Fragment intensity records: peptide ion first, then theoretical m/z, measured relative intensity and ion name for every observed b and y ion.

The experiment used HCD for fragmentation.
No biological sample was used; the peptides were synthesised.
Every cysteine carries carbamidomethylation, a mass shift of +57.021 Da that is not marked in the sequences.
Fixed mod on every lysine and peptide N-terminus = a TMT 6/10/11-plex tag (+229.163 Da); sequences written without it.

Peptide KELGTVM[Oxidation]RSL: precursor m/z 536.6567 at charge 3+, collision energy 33
358.739 100 b2++
415.281 50 b3++
543.850 50 b6++

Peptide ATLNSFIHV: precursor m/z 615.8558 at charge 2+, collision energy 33
255.145 100 y2
301.207 3 b1
368.229 9 y3
402.255 3 b2
515.339 5 b3
557.316 32 b8++
629.382 9 b4
716.414 29 b5
863.482 68 b6
976.567 71 b7

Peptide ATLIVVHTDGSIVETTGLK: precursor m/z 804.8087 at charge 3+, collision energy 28
376.276 71 y1
482.313 43 b7++
489.360 14 y2
532.837 43 b8++
546.381 71 y3
590.350 71 b9++
618.861 29 b10++
628.423 14 b4
647.429 57 y4
662.377 86 b11++
718.919 71 b12++
727.492 57 b5
748.477 71 y5
768.453 100 b13++
793.933 43 y13++
826.560 71 b6
832.975 86 b14++
877.519 100 y6
883.498 29 b15++
934.022 14 b16++
962.533 14 b17++
976.588 86 y7
1019.075 29 b18++
1089.672 14 y8
1233.725 29 y10
1348.752 14 y11
1449.800 29 y12

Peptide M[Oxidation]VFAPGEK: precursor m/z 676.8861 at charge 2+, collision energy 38
330.200 2 y4++
376.276 29 y1
377.206 23 b1
476.274 9 b2
562.340 7 y3
623.342 10 b3
659.393 100 y4
694.380 8 b4
730.430 22 y5
877.498 14 y6
976.567 8 y7

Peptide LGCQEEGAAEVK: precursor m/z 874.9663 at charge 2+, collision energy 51
343.254 100 b1
376.276 71 y1
400.276 79 b2
475.344 26 y2
560.306 55 b3
604.387 6 y3
675.424 4 y4
688.365 32 b4
746.461 1 y5
803.482 2 y6
817.408 25 b5
946.450 14 b6
1003.472 18 b7
1074.509 5 b8
1145.546 1 b9

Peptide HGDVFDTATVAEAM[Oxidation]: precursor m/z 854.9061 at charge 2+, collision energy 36
166.053 99 y1
237.090 100 y2
366.133 4 y3
367.229 22 b1
424.251 7 b2
437.170 9 y4
501.248 68 b7++
536.238 1 y5
536.767 17 b8++
539.278 67 b3
587.291 22 b9++
638.346 57 b4
785.414 35 b5
900.441 62 b6
1001.489 13 b7
1072.526 19 b8
1173.574 13 b9
1272.642 6 b10
1343.679 4 b11
1472.722 3 b12

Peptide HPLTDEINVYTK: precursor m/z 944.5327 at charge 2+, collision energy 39
367.229 100 b1
376.276 24 y1
461.745 3 b6++
464.282 4 b2
477.323 25 y2
577.366 7 b3
640.387 37 y3
678.414 3 b4
739.455 16 y4
761.422 3 y11++
793.441 14 b5
853.498 23 y5
922.483 11 b6
966.582 8 y6
1035.567 3 b7
1095.625 11 y7
1149.610 9 b8
1210.652 5 y8
1248.679 4 b9
1311.699 7 y9
1411.742 3 b10
1424.783 2 y10
1521.836 29 y11